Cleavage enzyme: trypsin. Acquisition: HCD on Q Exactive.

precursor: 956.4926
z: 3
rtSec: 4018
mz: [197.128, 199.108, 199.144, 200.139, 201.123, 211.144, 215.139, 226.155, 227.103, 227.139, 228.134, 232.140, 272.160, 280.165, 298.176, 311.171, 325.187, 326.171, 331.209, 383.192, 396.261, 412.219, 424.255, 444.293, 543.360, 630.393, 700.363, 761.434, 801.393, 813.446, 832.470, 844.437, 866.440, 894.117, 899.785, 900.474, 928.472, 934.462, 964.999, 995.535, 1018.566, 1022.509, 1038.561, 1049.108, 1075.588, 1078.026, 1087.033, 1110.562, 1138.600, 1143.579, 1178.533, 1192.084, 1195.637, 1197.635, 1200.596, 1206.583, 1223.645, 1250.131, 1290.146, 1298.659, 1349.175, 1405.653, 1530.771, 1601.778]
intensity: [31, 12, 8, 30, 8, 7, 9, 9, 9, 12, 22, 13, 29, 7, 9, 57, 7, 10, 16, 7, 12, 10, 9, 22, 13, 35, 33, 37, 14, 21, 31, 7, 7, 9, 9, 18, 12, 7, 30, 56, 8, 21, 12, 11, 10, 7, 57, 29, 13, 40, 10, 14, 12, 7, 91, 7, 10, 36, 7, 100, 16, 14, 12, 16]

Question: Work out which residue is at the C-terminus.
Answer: Arginine, R.

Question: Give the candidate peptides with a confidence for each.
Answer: GITPVNIEDELRGSYLDYAMSVIVGR
Assignment confidence: 0.99

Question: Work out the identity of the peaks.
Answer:
- int PV, 197.128
- int TP, 199.108
- int NI-CO, 200.139
- int IT, 215.139
- int NI, 228.134
- y2, 232.140
- b3, 272.160
- int TPV-H2O, 280.165
- int TPV, 298.176
- int PVN, 311.171
- y3, 331.209
- int TPVN, 412.219
- int PVNI, 424.255
- y4, 444.293
- y5, 543.360
- y6, 630.393
- y7, 761.434
- y8, 832.470
- y24+++, 899.785
- y16++, 900.474
- y17++, 964.999
- y9, 995.535
- y18++, 1022.509
- y19-H2O++, 1078.026
- y19++, 1087.033
- y10, 1110.562
- y20++, 1143.579
- y21-NH3++, 1192.084
- y21++, 1200.596
- y11, 1223.645
- y22++, 1250.131
- y23-NH3++, 1290.146
- y23++, 1298.659
- y24++, 1349.175
- y14, 1530.771